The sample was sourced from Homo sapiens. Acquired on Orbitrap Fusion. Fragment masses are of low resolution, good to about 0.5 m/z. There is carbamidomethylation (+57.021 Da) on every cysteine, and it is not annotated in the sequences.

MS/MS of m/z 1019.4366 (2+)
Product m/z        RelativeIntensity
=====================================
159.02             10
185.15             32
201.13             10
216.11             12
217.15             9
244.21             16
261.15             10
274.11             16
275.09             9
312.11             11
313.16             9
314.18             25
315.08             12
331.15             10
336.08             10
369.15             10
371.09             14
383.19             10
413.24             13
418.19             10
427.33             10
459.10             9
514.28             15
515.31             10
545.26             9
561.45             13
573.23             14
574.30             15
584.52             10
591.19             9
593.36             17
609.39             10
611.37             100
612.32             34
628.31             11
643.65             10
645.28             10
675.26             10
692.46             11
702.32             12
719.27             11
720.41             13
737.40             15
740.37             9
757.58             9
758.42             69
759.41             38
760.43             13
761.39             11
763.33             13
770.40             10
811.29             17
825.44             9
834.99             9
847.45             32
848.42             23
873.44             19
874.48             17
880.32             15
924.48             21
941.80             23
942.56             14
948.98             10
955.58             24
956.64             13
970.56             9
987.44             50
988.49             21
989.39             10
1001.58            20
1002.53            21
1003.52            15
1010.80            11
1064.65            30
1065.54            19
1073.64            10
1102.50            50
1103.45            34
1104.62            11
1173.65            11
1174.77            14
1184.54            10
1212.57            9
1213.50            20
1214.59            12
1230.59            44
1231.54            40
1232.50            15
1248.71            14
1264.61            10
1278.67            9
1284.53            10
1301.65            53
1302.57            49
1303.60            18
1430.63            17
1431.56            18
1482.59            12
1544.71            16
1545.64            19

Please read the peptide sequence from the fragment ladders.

Converting the precursor at m/z 1019.4366 (2+) to neutral mass gives 2036.859 Da.

The y ladder begins at 19.018 (water plus a proton) and is read from the C-terminus:
y? 185.15: +166.13 = a gap that this step does not resolve
y? 314.18: +129.03 = E
y? 413.24: +99.06 = V
y? 514.28: +101.04 = T
y? 611.37: +97.09 = P
y? 758.42: +147.05 = F
y? 873.44: +115.02 = D
y? 987.44: +114.00 = N
y? 1102.50: +115.06 = D
y? 1230.59: +128.09 = K/Q
y? 1301.65: +71.06 = A
y? 1430.63: +128.98 = E
y? 1544.71: +114.08 = N
MH+ minus the last y ion: 493.16 = a gap that this step does not resolve

From the N-terminus, the b series, with one proton (1.007) as its origin:
b? 336.08: +335.07 = a gap that this step does not resolve
b? 737.40: +401.32 = a gap that this step does not resolve

Joining the ladders at b 336.08 and y 1544.71: 158.08 = a gap that could be A + S, or G + T

The steps fix (335.07 Da)(158.08 Da)NEA(K/Q)DNDFPTVE(166.13 Da), where a mass stands for residues that they leave open.

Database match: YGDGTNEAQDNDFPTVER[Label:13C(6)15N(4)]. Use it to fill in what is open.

335.07: YGD, 335.112 by calculation
158.08: GT, 158.069 by calculation
166.13: R[Label:13C(6)15N(4)], 166.109 by calculation
The whole peptide comes to 2036.859 Da, against 2036.859 measured.

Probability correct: 0.99
Peak annotations: 185.15 y1, 314.18 y2, 413.24 y3, 514.28 y4, 611.37 y5, 758.42 y6, 873.44 y7, 987.44 y8, 1102.50 y9, 1230.59 y10, 1301.65 y11, 1430.63 y12, 1544.71 y13, 336.08 b3, 737.40 b7, 593.36 y5-H2O, 740.37 y6-H2O, 1212.57 y10-H2O, 591.19 b6-NH3, 719.27 b7-H2O, 612.32 y5 isotope, 759.41 y6 isotope, 988.49 y8 isotope, 1103.45 y9 isotope, 1231.54 y10 isotope, 1302.57 y11 isotope, 1431.56 y12 isotope